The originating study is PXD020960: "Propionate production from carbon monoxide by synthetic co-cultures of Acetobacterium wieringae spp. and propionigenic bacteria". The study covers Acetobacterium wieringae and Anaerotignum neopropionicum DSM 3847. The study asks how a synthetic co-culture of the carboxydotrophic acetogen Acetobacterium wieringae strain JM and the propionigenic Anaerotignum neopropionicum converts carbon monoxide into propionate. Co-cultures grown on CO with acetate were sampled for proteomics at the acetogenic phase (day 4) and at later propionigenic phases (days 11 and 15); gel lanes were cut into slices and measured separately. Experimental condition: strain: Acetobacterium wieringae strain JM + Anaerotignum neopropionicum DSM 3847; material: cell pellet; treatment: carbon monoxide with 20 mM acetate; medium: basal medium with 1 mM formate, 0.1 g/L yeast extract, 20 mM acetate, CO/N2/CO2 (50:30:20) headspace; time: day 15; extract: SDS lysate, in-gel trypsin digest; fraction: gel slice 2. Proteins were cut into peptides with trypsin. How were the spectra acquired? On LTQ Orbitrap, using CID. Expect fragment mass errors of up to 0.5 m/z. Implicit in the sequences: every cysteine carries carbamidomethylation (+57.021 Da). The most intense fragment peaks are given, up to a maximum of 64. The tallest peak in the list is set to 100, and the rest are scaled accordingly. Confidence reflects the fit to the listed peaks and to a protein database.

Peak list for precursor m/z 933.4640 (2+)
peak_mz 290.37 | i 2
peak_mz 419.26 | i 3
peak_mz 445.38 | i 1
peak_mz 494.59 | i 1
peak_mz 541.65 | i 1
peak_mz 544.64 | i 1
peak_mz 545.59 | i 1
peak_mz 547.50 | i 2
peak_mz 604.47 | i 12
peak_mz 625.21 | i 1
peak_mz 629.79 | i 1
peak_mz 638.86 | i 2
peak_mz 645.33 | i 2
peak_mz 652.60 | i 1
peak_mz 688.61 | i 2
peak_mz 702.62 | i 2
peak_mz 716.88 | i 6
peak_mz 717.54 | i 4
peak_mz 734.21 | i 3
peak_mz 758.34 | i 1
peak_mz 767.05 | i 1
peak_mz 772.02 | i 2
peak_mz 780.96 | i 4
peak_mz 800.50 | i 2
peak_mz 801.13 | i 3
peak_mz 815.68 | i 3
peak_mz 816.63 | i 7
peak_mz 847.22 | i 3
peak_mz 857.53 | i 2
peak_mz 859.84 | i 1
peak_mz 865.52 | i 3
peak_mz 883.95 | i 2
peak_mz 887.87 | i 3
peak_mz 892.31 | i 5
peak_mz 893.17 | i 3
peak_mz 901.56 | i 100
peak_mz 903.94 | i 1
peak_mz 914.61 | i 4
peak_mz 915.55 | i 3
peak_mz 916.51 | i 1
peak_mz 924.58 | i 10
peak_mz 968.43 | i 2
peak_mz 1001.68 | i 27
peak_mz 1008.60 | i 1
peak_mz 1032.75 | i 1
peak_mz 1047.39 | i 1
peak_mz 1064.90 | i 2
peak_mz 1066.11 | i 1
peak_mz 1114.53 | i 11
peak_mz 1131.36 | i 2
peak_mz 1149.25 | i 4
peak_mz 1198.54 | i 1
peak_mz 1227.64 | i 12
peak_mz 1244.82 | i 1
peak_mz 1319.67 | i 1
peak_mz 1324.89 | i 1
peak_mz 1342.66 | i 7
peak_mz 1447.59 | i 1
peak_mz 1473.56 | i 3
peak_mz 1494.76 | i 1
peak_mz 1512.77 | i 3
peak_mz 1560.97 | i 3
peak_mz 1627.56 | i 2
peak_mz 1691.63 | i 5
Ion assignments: 1001.68 (y9), 1227.64 (y11), 604.47 (y5), 1114.53 (y10), 924.58 (parent-H2O++), 1342.66 (y12), 1691.63 (b16), 717.54 (y6), 780.96 (y14++), 734.21 (b7-H2O), 865.52 (b8), 1560.97 (y14), 419.26 (y3), 772.02 (y14-H2O++), 290.37 (y2)
Rank 1: M[+15.9949]SASMDLIGQVLGKEDR
Confidence in the match: near certain
Error: +6.0 ppm; Explained intensity: 35%; Bonds covered: 10 of 16